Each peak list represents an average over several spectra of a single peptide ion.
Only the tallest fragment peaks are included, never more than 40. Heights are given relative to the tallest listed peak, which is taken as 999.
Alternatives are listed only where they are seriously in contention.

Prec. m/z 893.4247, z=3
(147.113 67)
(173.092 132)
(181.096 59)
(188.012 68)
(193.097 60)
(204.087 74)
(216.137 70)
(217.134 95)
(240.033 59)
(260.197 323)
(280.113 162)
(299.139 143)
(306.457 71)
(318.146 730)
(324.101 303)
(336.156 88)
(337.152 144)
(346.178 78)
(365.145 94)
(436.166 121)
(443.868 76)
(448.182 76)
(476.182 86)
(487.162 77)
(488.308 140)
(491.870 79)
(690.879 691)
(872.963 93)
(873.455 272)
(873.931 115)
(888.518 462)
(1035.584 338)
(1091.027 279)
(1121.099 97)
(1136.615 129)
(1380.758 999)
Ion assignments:
y1 147.113
b2 173.092
y2 260.197
b3-H2O 318.146
internal YC(cam) 324.101
b3 336.156
internal PFT 346.178
internal GSGY 365.145
internal C(cam)FQ 436.166
internal YYC(cam) 487.162
y4 488.308
y13^2 690.879
y9 888.518
y10 1035.584
y13 1380.758
Top hit: ATYYC(cam)FQGSGYPFTFGGGTKVEIK - 90%
Modified residues: carbamidomethylation on C5; Explained intensity: 67%; Residues whose order the peaks leave open: A1-T2, Y4-Y11, P12-T14, G16-K20, V21-E22

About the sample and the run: Precursors were fragmented using HCD.